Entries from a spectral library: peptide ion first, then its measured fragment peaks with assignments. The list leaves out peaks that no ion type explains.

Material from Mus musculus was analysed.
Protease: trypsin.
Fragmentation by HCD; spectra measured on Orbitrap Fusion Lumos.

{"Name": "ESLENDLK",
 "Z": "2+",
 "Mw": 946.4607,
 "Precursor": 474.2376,
 "peak_list": [[618.310, 100, "y5"], [129.102, 89, "y1-H2O"], [147.112, 80, "y1"], [600.300, 60, "y5-H2O"], [260.197, 59, "y2"], [489.266, 58, "y4"], [731.391, 41, "y6"], [130.086, 32, "y1-NH3"], [189.087, 23, "a2"], [217.082, 23, "b2"], [359.122, 23, "internal END"], [199.071, 23, "b2-H2O"], [375.225, 18, "y3"], [818.427, 18, "y7"]]}
Posterior probability: 99%

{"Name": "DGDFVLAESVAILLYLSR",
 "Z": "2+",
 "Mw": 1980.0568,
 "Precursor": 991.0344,
 "peak_list": [[1447.841, 100, "y13"], [1334.766, 91, "y12"], [120.081, 56, "Imm-F"], [1263.721, 49, "y11"], [288.084, 39, "b3"], [534.226, 25, "b5"], [538.303, 23, "y4"], [136.075, 22, "Imm-Y"], [1047.646, 21, "y9"], [407.156, 20, "a4"], [435.153, 19, "b4"], [175.118, 17, "y1"], [651.386, 16, "y5"]]}
Posterior probability: 99%

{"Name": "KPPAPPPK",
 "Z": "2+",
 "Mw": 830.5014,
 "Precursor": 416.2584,
 "peak_list": [[129.102, 100, "y1-H2O"], [438.272, 85, "y4"], [147.112, 62, "y1"], [130.086, 47, "y1-NH3"], [352.210, 33, "y7++"], [606.360, 31, "y6"], [341.217, 30, "y3"], [244.165, 19, "y2"], [394.244, 18, "b4"], [363.203, 17, "internal PPAP"], [226.155, 17, "b2"], [491.298, 8, "b5"], [303.683, 8, "y6++"], [208.143, 7, "b2-H2O"], [266.151, 7, "internal PPA"]]}
Posterior probability: 99%

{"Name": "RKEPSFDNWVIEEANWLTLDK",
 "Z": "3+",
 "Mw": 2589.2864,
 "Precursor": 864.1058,
 "peak_list": [[159.092, 100, "Imm-W"], [1331.677, 92, "y11"], [974.475, 78, "b8"], [1218.599, 77, "y10"], [476.274, 62, "y4"], [1089.555, 61, "y9"], [572.268, 57, "b9-NH3++"], [580.779, 49, "b9++"], [1259.610, 44, "b10"], [120.080, 42, "Imm-F"], [860.430, 41, "b7"], [589.358, 41, "y5"], [630.307, 39, "b10++"], [960.506, 37, "y8"], [401.218, 36, "internal WLT"], [621.804, 35, "b10-NH3++"], [889.468, 33, "y7"], [1160.557, 31, "b9"], [775.433, 31, "y6"], [129.102, 31, "y1-H2O"], [1132.549, 29, "a9"], [262.140, 24, "y2"], [215.139, 23, "internal LT"], [1430.746, 22, "y12"], [1217.576, 22, "y20++"], [147.112, 21, "y1"], [414.245, 21, "b3"], [375.225, 20, "y3"], [213.160, 20, "internal VI"], [1200.592, 20, "y10-H2O"], [243.135, 18, "internal IE"], [842.423, 17, "b7-H2O"]]}
Posterior probability: 99%

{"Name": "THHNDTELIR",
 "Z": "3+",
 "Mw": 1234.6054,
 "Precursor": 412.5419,
 "peak_list": [[401.286, 100, "y3"], [175.119, 88, "y1"], [530.327, 75, "y4"], [288.203, 60, "y2"], [303.124, 52, "b5++"], [376.175, 44, "b3"], [631.373, 35, "y5"], [512.317, 33, "y4-H2O"], [239.114, 31, "b2"], [271.177, 24, "y2-NH3"], [275.125, 19, "internal HH"], [158.092, 19, "y1-NH3"], [367.137, 18, "internal HND"], [252.109, 18, "internal HN"], [358.162, 17, "b3-H2O"], [245.612, 16, "b4++"], [605.241, 15, "b5"], [294.120, 13, "b5-H2O++"], [504.195, 13, "internal HHND"], [860.438, 12, "y7"], [344.644, 12, "b6-H2O++"], [490.220, 11, "b4"], [746.398, 11, "y6"], [294.613, 10, "b5-NH3++"], [243.134, 9, "internal EL"], [215.138, 9, "internal EL-CO"], [384.261, 9, "y3-NH3"]]}
Posterior probability: 99%